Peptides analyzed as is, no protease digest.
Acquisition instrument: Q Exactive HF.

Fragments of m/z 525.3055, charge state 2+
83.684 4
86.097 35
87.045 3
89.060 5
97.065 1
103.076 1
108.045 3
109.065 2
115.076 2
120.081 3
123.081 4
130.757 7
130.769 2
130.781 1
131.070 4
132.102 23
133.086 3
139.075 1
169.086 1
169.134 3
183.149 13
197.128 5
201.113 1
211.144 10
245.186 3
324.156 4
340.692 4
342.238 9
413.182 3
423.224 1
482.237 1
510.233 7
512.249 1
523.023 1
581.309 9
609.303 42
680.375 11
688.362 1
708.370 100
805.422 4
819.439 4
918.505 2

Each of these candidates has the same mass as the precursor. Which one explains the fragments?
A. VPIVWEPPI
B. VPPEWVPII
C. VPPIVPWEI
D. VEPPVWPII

VPPEWVPII, listed as B. Per candidate, the matched b and y ions number 3 for A, 9 for B, 3 for C and 7 for D.

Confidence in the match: 99%
Ions assigned: b6 at 708.370; b5 at 609.303; imm. L/I at 86.097; y1 at 132.102; int PI-CO at 183.149; a6 at 680.375; int PI at 211.144; y3 at 342.238; a5 at 581.309; int PPEW at 510.233; b2 at 197.128; int PPE at 324.156; b7 at 805.422; int PEW at 413.182; y2 at 245.186; a2 at 169.134; b8 at 918.505; b4 at 423.224; int PEWV at 512.249